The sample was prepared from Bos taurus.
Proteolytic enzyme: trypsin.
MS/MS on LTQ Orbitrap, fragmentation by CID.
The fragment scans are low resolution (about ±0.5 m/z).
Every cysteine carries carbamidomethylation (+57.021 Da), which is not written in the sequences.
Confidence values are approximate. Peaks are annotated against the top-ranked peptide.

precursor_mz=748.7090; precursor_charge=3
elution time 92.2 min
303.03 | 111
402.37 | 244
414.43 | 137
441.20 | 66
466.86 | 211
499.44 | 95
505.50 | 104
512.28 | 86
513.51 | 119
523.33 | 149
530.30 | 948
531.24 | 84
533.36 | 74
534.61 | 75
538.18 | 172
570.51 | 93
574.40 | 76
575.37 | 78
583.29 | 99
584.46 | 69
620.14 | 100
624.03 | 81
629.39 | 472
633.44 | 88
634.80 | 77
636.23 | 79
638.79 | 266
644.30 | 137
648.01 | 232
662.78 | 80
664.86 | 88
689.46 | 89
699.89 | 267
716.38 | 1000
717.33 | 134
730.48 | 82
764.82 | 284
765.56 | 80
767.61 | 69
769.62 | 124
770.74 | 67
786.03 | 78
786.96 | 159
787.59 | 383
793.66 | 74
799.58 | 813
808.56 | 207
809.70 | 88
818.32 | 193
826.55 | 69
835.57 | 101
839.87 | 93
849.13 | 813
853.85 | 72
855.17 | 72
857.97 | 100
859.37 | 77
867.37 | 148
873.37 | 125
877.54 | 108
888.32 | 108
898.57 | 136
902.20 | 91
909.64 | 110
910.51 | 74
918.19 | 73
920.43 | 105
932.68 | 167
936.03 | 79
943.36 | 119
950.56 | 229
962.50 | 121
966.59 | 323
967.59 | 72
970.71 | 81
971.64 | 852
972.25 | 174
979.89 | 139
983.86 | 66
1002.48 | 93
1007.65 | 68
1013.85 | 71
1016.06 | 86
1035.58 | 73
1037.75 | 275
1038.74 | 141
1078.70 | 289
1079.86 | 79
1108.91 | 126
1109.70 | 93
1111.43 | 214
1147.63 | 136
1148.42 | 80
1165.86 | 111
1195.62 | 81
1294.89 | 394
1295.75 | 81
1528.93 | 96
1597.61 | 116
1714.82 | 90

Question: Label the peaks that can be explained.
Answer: {"y2": 303.03, "y3": 402.37, "y4": 530.30, "y5": 629.39, "y6": 716.38, "y7": 787.59, "y8": 950.56, "b5": 505.50, "b10": 1078.70, "b11 2+": 583.29, "b12": 1294.89, "b12 2+": 648.01, "b14": 1528.93, "b14 2+": 764.82, "b15 2+": 808.56, "b16": 1714.82, "b16 2+": 857.97, "b18 2+": 971.64, "b19 2+": 1035.58, "y4-H2O": 512.28, "b9-NH3": 898.57, "b11-H2O": 1147.63, "b15-H2O 2+": 799.58, "b16-H2O 2+": 849.13, "b18-H2O 2+": 962.50, "y4 M+1": 531.24, "y6 M+1": 717.33, "b10 M+1": 1079.86, "b12 M+1": 1295.75}

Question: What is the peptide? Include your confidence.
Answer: (pyro)-QPAPKPEPSYSEYASVQVQR
Assignment confidence: 90%

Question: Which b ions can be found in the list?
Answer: b5, b10, b11, b12, b14, b15, b16, b18 and b19.

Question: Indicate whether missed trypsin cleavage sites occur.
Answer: Missed cleavages: none.

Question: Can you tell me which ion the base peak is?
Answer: m/z 716.38 is identified as y6, representing the last 6 residues (SVQVQR), charge 1+.